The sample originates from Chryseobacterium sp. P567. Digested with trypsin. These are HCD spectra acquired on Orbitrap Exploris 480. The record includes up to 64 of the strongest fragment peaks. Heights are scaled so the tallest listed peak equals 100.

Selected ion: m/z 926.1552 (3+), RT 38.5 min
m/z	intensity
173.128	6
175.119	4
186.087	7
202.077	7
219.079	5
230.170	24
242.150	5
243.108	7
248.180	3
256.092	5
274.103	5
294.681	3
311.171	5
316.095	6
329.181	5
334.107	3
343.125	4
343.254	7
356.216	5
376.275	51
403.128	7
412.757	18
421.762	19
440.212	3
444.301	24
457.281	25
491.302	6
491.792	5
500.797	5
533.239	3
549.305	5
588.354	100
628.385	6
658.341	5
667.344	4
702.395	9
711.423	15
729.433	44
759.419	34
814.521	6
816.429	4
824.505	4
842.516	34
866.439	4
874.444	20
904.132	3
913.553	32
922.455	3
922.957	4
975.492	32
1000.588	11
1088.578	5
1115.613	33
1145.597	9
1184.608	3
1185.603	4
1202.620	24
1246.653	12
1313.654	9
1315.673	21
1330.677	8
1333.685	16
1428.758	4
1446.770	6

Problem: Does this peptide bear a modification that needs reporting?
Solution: Yes, namely a TMT 6/10/11-plex tag on the N-terminus and a TMT 6/10/11-plex tag on K23.

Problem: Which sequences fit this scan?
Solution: [+229.1629]-LTPSTIASDMSIQGGLTDGNPDK[+229.1629] (99%)

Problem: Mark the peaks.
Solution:
  186.087 int. QG
  219.079 int. MS
  230.170 tag ion
  242.150 int. IQ
  243.108 int. QGG
  256.092 int. ASD-H2O
  274.103 int. ASD
  294.681 y3(2+)
  311.171 int. SIQ-H2O
  316.095 int. SDM-H2O
  329.181 int. SIQ
  334.107 int. SDM
  343.254 b1
  376.275 y1
  444.301 b2
  491.302 y2
  588.354 y3
  628.385 b4
  702.395 y4
  711.423 b5-H2O
  729.433 b5
  759.419 y5
  814.521 a6
  824.505 b6-H2O
  842.516 b6
  874.444 y6
  913.553 b7
  975.492 y7
  1000.588 b8
  1088.578 y8
  1115.613 b9
  1145.597 y9
  1184.608 y10-H2O
  1185.603 y10-NH3
  1202.620 y10
  1246.653 b10
  1313.654 y11-NH3
  1315.673 b11-H2O
  1330.677 y11
  1333.685 b11
  1428.758 b12-H2O
  1446.770 b12

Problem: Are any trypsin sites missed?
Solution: None present.

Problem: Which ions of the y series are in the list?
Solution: y1, y2, y3, y4, y5, y6, y7, y8, y9, y10 and y11.